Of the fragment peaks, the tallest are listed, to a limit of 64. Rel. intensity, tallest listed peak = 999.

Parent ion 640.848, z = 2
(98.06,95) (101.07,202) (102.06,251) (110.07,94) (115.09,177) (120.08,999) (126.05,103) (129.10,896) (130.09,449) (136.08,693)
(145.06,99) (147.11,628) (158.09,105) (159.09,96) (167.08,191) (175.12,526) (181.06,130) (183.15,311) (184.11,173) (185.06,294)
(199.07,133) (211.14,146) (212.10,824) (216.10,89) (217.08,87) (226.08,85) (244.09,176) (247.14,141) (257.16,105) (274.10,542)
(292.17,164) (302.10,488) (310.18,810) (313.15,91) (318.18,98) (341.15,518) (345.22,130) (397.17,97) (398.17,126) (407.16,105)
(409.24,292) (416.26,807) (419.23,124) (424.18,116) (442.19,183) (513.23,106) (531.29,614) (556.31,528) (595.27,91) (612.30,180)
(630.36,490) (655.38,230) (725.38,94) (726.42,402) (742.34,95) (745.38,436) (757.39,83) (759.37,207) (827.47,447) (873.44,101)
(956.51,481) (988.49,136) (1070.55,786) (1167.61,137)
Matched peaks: 102.06 is immonium E, 120.08 is immonium F, 129.10 is y1-18, 130.09 is y1-17, 136.08 is immonium Y, 147.11 is y1, 183.15 is a2, 211.14 is b2, 292.17 is y2-18, 310.18 is y2, 318.18 is internal-AVF, 341.15 is internal-PNE, 409.24 is y3, 419.23 is internal-TAVF, 442.19 is internal-PNET, 513.23 is internal-PNETA, 556.31 is y4, 612.30 is internal-PNETAV, 655.38 is y5, 725.38 is b7, 726.42 is y6, 827.47 is y7, 956.51 is y8, 1070.55 is y9, 1167.61 is y10
Proposed peptide: IPNETAVFVYK, 0.99
Modifications: none | Elemental formula: C61H93N13O17 | Calculated monoisotopic mass: 1279.6812 Da | Intensity explained: 53% | Bonds covered: 10 of 10 | Order not fixed by the main ion series: none

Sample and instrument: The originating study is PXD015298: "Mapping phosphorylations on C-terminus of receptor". Origin (species): Spodoptera frugiperda. The enzyme used for digestion was trypsin. Spectra from Q Exactive HF. Charge deconvolution was applied to those fragments whose charge was readable.